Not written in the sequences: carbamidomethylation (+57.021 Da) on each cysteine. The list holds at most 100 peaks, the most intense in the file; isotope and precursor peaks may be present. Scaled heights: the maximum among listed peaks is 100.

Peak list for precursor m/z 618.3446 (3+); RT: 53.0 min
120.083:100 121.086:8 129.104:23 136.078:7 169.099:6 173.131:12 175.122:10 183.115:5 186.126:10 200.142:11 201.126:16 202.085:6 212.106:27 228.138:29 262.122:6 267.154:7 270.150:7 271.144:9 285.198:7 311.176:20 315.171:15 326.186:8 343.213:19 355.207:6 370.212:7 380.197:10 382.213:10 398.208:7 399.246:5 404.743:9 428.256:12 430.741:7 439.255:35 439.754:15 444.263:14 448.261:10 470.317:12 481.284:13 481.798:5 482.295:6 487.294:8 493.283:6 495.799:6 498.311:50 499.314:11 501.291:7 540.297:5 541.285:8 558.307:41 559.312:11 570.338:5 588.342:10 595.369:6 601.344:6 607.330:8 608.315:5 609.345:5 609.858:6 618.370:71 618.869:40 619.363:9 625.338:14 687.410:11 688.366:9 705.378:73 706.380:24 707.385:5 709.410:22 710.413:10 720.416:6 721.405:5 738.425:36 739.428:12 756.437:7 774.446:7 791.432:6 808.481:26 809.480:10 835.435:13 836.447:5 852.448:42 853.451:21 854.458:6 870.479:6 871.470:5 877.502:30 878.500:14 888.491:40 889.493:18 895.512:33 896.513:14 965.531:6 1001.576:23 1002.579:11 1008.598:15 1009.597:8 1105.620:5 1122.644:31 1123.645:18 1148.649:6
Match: KGTSITVSNLFFNTPAR (0.99)
Mods: none
Theoretical neutral mass: 1851.9843 Da
Error: +14.9 ppm
Intensity explained: 40%
Cleavages seen: 12 of 16
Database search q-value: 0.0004
Protein: DNA mismatch repair protein MutL (mutL, A0AAW8R8T0)
Location: 140-156
Organism: Carnobacterium divergens
Measured neutral mass: 1852.012 Da
Order not shown by the fragments: K1-G2, T3-I5, P15-A16
Interpreted peaks: 120.083 is Imm-F, 121.086 is Imm-F M+1, 169.099 is b_2-17, 175.122 is y_1, 186.126 is b_2, 270.150 is b_3-17, 271.144 is y_5-17(2+), 315.171 is int(SNL), 326.186 is y_3-17, 343.213 is y_3, 444.263 is y_4, 487.294 is b_5, 501.291 is b_10(2+), 540.297 is y_5-18, 541.285 is y_5-17, 558.307 is y_5, 559.312 is y_5 M+1, 570.338 is b_6-18, 588.342 is b_6, 687.410 is b_7, 705.378 is y_6, 706.380 is y_6 M+1, 707.385 is y_6 M+2, 756.437 is b_8-18, 774.446 is b_8, 852.448 is y_7, 853.451 is y_7 M+1, 854.458 is y_7 M+2, 870.479 is b_9-18, 871.470 is b_9-17, 888.491 is b_9, 889.493 is b_9 M+1, 965.531 is y_8, 1001.576 is b_10, 1002.579 is b_10 M+1, 1148.649 is b_11

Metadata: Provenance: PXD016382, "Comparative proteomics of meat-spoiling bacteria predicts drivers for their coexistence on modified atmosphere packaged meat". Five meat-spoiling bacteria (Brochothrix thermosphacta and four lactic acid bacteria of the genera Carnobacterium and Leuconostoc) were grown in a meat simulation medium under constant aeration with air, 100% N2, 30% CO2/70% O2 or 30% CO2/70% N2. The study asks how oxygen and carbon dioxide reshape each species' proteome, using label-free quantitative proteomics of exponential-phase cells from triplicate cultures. Enzyme used for proteolysis: trypsin. Precursors were fragmented using HCD; instrument: Q Exactive HF-X.